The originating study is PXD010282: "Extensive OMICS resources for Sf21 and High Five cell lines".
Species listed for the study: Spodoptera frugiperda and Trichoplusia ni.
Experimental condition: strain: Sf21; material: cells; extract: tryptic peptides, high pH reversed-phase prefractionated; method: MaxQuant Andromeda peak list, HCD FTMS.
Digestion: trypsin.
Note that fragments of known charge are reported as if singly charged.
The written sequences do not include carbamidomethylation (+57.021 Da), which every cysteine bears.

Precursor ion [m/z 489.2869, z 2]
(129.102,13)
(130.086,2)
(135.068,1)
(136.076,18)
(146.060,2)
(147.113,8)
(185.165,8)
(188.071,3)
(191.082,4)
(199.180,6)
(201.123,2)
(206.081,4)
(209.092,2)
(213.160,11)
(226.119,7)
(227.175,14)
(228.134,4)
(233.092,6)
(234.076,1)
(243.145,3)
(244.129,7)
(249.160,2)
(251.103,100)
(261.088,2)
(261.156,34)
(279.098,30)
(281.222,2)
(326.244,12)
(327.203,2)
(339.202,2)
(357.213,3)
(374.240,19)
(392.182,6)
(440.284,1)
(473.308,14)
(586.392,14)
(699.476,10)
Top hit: DYLLVINK
Confidence in the match: firm, 99%
Chemical formula: C46H76N10O13 | Monoisotopic mass: 976.5593 Da | Precursor mass error: -0.1 ppm | Bonds covered: 6 of 7 | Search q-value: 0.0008 | Neutral mass: 976.559 Da
Peak annotations:
251.103: a2
261.156: y2
279.098: b2
374.240: y3
136.076: Y immonium
227.175: int. LL
586.392: y5
473.308: y4
129.102: y1-H2O
326.244: int. LLV
213.160: int. LV
699.476: y6
185.165: int. LV-CO
147.113: y1
244.129: y2-NH3
392.182: b3
199.180: int. LL-CO
228.134: int. IN
243.145: y2-H2O
357.213: y3-NH3
130.086: y1-NH3
327.203: int. VIN
261.088: b2-H2O
440.284: int. LVIN